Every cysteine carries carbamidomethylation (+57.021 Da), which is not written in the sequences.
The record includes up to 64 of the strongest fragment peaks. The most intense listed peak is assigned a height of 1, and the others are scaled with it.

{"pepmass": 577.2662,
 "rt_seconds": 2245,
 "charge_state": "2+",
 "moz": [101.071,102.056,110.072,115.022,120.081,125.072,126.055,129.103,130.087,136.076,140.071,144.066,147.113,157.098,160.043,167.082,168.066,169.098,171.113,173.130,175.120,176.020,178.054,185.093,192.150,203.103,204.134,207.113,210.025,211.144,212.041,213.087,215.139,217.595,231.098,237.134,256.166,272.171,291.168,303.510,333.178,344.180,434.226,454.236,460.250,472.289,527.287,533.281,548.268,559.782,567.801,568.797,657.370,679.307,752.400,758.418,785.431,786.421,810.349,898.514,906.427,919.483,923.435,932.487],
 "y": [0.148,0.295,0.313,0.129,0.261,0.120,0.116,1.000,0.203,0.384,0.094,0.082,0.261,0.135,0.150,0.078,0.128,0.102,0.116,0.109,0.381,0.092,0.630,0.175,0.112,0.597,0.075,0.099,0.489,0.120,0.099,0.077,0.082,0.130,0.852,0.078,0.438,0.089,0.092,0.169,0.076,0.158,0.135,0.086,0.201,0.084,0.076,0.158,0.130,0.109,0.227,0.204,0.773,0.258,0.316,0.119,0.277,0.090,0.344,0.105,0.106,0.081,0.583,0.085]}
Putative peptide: TELMMNTGEK
Match confidence: 0.99
Modifications: none; Elemental formula: C46H80N12O18S2; Explained intensity: 36%; Stretches of unproven order: T1-E2, G8-E9
Peak assignments: 102.056 (imm. E) | 129.103 (y1-H2O) | 130.087 (y1-NH3) | 147.113 (y1) | 203.103 (a2) | 213.087 (b2-H2O) | 231.098 (b2) | 333.178 (y3) | 344.180 (b3) | 434.226 (y4) | 548.268 (y5) | 679.307 (y6) | 810.349 (y7) | 923.435 (y8)

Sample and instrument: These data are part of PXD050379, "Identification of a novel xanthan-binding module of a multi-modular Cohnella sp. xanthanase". The origin of the sample is Cohnella sp. The sample: strain: 56 VKM B-36720; genome: JAZDQE000000000; material: culture supernatant (secretome); extract: in-gel tryptic digest. Digestion of the proteins employed trypsin. Instrument: Q Exactive HF; fragmentation: HCD.